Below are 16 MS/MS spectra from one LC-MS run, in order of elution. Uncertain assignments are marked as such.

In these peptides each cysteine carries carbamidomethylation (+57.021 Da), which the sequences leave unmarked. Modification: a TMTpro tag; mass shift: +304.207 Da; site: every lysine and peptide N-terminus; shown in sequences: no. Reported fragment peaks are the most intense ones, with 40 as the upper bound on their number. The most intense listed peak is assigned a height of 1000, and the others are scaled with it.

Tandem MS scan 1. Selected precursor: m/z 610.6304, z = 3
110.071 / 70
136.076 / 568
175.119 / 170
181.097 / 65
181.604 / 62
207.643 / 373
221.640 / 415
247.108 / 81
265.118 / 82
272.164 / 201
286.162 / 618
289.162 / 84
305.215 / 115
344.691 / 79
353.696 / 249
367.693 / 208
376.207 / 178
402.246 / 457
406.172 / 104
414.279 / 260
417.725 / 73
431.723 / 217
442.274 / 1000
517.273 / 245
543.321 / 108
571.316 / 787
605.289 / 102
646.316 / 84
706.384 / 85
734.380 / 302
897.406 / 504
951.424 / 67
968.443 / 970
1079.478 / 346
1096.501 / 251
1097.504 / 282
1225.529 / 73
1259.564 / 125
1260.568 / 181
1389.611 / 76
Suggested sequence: HEYQAN[Ammonia-loss]GPEDLNR 0.70
Peak labels: 110.071 = immonium H | 136.076 = immonium Y | 175.119 = y1 | 221.640 = b1^2 | 286.162 = b2^2 | 289.162 = y2 | 305.215 = whole tag | 367.693 = b3^2 | 402.246 = y3 | 414.279 = a1 | 431.723 = b4^2 | 442.274 = b1 | 517.273 = y4 | 543.321 = a2 | 571.316 = b2 | 646.316 = y5 | 706.384 = a3 | 734.380 = b3 | 897.406 = y8 | 951.424 = y9-NH3 | 968.443 = y9 | 1079.478 = y10-NH3 | 1096.501 = y10 | 1097.504 = y10+i | 1259.564 = y11 | 1260.568 = y11+i

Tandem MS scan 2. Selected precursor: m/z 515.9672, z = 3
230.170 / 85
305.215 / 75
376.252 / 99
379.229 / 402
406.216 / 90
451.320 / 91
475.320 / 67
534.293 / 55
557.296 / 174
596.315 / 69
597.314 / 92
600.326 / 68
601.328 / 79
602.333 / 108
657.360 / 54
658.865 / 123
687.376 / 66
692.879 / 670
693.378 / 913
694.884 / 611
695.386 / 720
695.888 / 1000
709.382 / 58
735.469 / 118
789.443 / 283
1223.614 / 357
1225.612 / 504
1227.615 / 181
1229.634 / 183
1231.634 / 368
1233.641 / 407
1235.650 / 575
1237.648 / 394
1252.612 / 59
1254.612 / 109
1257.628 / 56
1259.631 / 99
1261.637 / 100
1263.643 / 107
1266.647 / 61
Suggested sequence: AVQADGQVK and a sodium ion in place of a proton (+21.982 Da), position not fixed by the fragments 0.30
Peak labels: 305.215 = whole tag | 376.252 = b1 | 451.320 = y1 | 475.320 = b2 | 735.469 = y4

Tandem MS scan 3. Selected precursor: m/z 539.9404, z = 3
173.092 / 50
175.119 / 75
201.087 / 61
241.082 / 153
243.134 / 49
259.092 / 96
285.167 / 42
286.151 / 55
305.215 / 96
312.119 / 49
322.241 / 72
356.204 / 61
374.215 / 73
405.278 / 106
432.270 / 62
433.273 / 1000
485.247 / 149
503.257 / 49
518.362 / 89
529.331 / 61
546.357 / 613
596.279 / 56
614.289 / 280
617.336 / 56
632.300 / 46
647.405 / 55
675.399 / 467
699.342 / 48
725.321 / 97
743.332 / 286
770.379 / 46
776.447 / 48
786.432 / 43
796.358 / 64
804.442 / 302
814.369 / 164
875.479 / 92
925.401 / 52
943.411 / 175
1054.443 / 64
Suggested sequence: unassigned

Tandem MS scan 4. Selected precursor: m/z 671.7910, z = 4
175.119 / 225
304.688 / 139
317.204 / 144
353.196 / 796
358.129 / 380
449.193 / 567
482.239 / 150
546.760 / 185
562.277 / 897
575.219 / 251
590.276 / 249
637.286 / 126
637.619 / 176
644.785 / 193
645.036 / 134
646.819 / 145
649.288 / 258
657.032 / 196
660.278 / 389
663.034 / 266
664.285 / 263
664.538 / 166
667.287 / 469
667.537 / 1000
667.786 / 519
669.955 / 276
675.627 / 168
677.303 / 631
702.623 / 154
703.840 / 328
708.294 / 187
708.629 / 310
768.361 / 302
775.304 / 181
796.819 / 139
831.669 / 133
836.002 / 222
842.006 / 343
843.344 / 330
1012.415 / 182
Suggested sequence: REDEEESLNEVGYDDIGGCR, carrying a calcium ion in place of two protons (+37.947 Da) at an undetermined site 0.90
Peak labels: 175.119 = y1 | 353.196 = b3^2 | 358.129 = y6^2 | 449.193 = y4 | 482.239 = b5^2 | 546.760 = b6^2 | 562.277 = y5 | 575.219 = y10^2 | 590.276 = b7^2 | 646.819 = b8^2 | 667.287 = prec-H2O^4 | 667.537 = prec-NH3^4 | 667.786 = prec-NH3^4+i | 703.840 = b9^2 | 768.361 = b10^2 | 796.819 = y14^2

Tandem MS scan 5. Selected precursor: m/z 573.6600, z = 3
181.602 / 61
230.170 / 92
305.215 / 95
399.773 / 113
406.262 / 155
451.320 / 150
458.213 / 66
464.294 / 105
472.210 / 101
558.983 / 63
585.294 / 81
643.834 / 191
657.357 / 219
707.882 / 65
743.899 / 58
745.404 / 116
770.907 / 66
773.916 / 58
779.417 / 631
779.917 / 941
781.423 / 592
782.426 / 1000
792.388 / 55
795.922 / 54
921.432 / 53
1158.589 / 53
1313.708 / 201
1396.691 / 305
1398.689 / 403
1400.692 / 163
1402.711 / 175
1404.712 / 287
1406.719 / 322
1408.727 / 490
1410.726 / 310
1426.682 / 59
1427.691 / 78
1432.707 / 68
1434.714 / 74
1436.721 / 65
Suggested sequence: unknown

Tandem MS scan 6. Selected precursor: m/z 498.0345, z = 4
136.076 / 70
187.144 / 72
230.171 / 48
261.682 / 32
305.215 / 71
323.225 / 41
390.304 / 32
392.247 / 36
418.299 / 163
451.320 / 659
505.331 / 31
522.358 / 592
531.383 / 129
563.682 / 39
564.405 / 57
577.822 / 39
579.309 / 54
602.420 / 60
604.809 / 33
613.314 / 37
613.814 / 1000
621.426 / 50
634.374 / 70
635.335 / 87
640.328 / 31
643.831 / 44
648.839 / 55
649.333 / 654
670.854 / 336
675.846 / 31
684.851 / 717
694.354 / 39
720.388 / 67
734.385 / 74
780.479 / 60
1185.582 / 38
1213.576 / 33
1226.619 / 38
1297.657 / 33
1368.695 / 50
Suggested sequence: LLATEQEDAAVAK with a sodium ion in place of a proton (+21.982 Da) (unlocalised) 0.90
Peak labels: 261.682 = y2^2 | 305.215 = whole tag | 390.304 = a1 | 418.299 = b1 | 451.320 = y1 | 505.331 = y2-NH3 | 522.358 = y2 | 531.383 = b2 | 579.309 = y8^2 | 602.420 = b3 | 621.426 = y3 | 643.831 = y9^2 | 694.354 = y10^2 | 1226.619 = b8 | 1297.657 = b9 | 1368.695 = b10

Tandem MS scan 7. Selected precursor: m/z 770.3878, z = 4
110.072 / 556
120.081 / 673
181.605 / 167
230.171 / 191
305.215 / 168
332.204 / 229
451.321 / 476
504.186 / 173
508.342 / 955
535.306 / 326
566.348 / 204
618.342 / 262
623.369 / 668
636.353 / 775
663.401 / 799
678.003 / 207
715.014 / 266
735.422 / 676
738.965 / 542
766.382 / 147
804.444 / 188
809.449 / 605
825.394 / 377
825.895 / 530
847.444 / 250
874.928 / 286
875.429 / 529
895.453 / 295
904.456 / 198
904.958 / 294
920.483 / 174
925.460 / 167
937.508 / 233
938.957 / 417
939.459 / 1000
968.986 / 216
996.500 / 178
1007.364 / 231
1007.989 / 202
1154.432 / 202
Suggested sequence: TETVCTFQDGALVQHQQWDGK + a sodium ion in place of a proton (+21.982 Da) (site open) 0.90
Peak labels: 110.072 = immonium H | 120.081 = immonium F | 305.215 = whole tag | 451.321 = y1 | 508.342 = y2 | 535.306 = b2 | 618.342 = b3-H2O | 623.369 = y3 | 636.353 = b3 | 735.422 = b4 | 809.449 = y4 | 895.453 = b5 | 904.456 = y13^2 | 904.958 = y13^2+i | 920.483 = y5-NH3 | 937.508 = y5 | 996.500 = b6

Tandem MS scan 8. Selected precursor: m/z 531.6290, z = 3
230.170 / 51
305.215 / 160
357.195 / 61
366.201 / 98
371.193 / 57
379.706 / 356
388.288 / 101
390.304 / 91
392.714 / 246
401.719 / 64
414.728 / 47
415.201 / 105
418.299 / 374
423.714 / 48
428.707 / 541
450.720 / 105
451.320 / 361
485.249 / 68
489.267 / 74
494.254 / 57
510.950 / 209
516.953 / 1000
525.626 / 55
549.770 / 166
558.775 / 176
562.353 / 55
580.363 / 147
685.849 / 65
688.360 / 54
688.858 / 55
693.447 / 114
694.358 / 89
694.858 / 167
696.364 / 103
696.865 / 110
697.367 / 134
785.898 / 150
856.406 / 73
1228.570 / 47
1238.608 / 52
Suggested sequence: LTVEDLEK, carrying a calcium ion in place of two protons (+37.947 Da) at an undetermined site 0.90
Peak labels: 305.215 = whole tag | 390.304 = a1 | 415.201 = y4-NH3^2 | 418.299 = b1 | 423.714 = y4^2 | 451.320 = y1 | 525.626 = prec-H2O^3 | 562.353 = y2-H2O | 580.363 = y2 | 693.447 = y3

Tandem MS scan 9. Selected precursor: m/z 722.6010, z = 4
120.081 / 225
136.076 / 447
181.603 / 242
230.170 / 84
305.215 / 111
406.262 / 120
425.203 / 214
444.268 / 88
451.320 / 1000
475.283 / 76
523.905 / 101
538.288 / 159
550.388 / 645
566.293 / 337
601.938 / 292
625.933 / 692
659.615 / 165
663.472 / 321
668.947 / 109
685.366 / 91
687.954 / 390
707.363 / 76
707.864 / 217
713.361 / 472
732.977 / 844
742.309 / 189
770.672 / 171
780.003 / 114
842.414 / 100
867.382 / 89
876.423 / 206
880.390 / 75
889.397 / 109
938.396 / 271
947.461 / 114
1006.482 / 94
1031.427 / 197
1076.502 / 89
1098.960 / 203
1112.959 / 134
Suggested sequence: TCFYAEQGGQIYDEGYLVK and a calcium ion in place of two protons (+37.947 Da), position not fixed by the fragments 0.90
Peak labels: 120.081 = immonium F | 136.076 = immonium Y | 305.215 = whole tag | 406.262 = b1 | 451.320 = y1 | 550.388 = y2 | 566.293 = b2 | 663.472 = y3 | 685.366 = a3 | 713.361 = b3 | 842.414 = y12^2 | 876.423 = b4 | 947.461 = b5 | 1006.482 = y15^2 | 1076.502 = b6

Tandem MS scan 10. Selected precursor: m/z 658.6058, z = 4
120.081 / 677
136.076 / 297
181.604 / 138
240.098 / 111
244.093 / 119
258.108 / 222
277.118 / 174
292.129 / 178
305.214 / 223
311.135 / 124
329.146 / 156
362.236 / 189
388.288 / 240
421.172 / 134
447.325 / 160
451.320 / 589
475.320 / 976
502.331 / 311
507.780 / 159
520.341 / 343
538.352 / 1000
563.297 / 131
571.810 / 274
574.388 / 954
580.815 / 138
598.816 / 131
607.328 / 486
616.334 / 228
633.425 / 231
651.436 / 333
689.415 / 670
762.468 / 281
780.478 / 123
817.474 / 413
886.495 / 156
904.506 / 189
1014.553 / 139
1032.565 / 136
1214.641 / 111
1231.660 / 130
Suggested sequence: unidentified

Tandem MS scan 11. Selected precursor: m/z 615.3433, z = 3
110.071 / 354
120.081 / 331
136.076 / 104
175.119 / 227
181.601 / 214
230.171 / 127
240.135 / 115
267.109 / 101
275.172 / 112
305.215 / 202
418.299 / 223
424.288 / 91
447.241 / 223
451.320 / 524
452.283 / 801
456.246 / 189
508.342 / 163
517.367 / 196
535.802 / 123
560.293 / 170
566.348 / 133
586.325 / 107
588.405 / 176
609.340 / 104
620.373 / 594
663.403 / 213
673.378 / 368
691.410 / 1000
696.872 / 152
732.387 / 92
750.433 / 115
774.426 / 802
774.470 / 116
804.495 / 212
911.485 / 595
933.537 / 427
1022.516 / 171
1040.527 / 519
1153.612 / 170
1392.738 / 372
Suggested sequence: FPAAIEHTIQWAR 0.99
Peak labels: 110.071 = immonium H | 120.081 = immonium F | 175.119 = y1 | 240.135 = int. PAA | 267.109 = int. EH | 305.215 = whole tag | 424.288 = a1 | 447.241 = y7-H2O^2 | 452.283 = b1 | 456.246 = y7^2 | 535.802 = b7^2 | 560.293 = y4 | 586.325 = b8^2 | 609.340 = prec-H2O^3 | 620.373 = b3 | 673.378 = y5 | 691.410 = b4 | 696.872 = y12^2 | 774.426 = y6 | 804.495 = b5 | 911.485 = y7 | 933.537 = b6 | 1022.516 = y8-H2O | 1040.527 = y8 | 1153.612 = y9 | 1392.738 = y12

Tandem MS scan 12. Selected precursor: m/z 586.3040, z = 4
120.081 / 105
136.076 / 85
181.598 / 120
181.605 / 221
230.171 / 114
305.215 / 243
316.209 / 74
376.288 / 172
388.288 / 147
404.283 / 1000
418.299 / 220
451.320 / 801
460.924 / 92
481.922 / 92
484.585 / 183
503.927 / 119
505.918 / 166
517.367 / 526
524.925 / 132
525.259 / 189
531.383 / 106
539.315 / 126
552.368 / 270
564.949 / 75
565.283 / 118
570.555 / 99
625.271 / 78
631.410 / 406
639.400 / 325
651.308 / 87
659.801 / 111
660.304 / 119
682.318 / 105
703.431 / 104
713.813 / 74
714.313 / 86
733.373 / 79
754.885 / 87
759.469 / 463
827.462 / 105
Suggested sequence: VINQILTEM[Oxidation]DGMSTK + a calcium ion in place of two protons (+37.947 Da) (site open) 0.80; VINQILTEMDGM[Oxidation]STK plus a calcium ion in place of two protons (+37.947 Da), site not determined 0.10
Peak labels (top candidate): 305.215 = whole tag | 376.288 = a1 | 404.283 = b1 | 451.320 = y1 | 517.367 = b2 | 552.368 = y2 | 631.410 = b3 | 639.400 = y3 | 759.469 = b4 | 827.462 = y5

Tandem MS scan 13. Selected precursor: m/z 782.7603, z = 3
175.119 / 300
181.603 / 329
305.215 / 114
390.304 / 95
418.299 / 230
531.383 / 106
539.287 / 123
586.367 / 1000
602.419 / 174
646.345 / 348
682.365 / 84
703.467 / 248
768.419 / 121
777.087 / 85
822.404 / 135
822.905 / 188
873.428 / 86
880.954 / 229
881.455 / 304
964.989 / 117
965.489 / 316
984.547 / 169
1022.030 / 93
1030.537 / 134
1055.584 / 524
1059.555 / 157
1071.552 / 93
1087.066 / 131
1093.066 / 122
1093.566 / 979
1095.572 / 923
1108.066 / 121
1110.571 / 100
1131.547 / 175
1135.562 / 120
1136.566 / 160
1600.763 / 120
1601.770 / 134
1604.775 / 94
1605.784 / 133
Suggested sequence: ILATPPQEDAPSVDIANIR and a sodium ion in place of a proton (+21.982 Da), position not fixed by the fragments 0.40
Peak labels: 175.119 = y1 | 305.215 = whole tag | 390.304 = a1 | 418.299 = b1 | 531.383 = b2 | 586.367 = y5 | 602.419 = b3 | 703.467 = b4 | 777.087 = prec-NH3^3 | 822.404 = y15^2 | 822.905 = y15^2+i | 964.989 = y18^2 | 984.547 = y9 | 1055.584 = y10

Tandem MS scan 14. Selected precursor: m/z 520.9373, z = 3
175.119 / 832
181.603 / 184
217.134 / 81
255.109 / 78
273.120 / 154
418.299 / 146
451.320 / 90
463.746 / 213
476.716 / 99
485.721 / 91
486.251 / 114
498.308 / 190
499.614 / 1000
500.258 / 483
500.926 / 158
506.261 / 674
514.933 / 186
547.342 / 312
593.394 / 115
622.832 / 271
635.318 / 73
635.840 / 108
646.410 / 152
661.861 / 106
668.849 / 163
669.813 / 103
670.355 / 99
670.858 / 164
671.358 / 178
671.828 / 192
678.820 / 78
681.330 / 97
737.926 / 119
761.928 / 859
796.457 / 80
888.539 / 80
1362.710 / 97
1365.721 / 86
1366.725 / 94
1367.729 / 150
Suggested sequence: IEVIEIMTDR with a calcium ion in place of two protons (+37.947 Da) (unlocalised) 0.90
Peak labels: 175.119 = y1 | 273.120 = y2-NH3 | 418.299 = b1 | 514.933 = prec-H2O^3 | 547.342 = b2 | 635.318 = y5 | 646.410 = b3

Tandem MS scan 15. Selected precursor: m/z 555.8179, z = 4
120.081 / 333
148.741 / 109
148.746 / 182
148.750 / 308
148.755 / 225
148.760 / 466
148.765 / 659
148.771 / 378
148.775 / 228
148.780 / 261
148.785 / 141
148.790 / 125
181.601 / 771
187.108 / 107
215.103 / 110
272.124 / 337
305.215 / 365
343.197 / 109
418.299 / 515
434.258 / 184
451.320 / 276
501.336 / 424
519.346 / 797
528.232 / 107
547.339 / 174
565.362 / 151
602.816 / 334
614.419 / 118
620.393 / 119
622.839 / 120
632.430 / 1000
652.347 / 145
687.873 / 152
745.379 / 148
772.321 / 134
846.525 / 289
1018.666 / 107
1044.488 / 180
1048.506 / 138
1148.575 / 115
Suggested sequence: LTIVDAVGFGDQINK with a sodium ion in place of a proton (+21.982 Da); the site is not settled 0.90
Peak labels: 120.081 = immonium F | 187.108 = int. VD-CO | 215.103 = int. VD | 305.215 = whole tag | 418.299 = b1 | 451.320 = y1 | 501.336 = b2-H2O | 519.346 = b2 | 565.362 = y2 | 602.816 = y8^2 | 614.419 = b3-H2O | 632.430 = b3 | 652.347 = y9^2 | 687.873 = y10^2 | 745.379 = y11^2 | 846.525 = b5

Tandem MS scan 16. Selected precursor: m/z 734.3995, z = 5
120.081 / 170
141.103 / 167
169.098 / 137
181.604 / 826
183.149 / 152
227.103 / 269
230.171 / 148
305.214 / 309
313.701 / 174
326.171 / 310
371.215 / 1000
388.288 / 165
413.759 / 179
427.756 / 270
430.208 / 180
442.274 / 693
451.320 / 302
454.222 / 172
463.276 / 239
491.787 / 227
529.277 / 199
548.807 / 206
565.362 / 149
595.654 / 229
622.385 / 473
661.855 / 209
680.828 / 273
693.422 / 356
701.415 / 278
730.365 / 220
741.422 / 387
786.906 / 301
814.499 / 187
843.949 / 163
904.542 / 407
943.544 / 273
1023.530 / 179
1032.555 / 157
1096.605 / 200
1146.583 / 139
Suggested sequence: HIADLAGNPEVILPVPAFNVINGGSHAGNK + a potassium ion in place of a proton (+37.956 Da) (site open) 0.40
Peak labels: 120.081 = immonium F | 141.103 = int. PA-CO | 169.098 = int. PA | 305.214 = whole tag | 313.701 = b3^2 | 371.215 = b4^2 | 427.756 = b5^2 | 430.208 = int. PAFN | 442.274 = b1 | 451.320 = y1 | 463.276 = b6^2 | 491.787 = b7^2 | 529.277 = int. PAFNV | 548.807 = b8^2 | 565.362 = y2 | 622.385 = y3 | 680.828 = b10^2 | 693.422 = y4 | 730.365 = b11^2 | 741.422 = b4 | 786.906 = b12^2 | 1096.605 = b8

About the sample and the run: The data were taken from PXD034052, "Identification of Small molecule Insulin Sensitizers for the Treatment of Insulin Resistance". Organism of origin: Mus musculus. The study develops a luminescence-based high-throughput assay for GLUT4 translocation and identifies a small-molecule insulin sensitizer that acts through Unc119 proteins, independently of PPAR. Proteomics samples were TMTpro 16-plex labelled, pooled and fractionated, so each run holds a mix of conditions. The proteins were cleaved with trypsin. Peptides were fragmented with HCD and the spectra were recorded on Orbitrap Eclipse.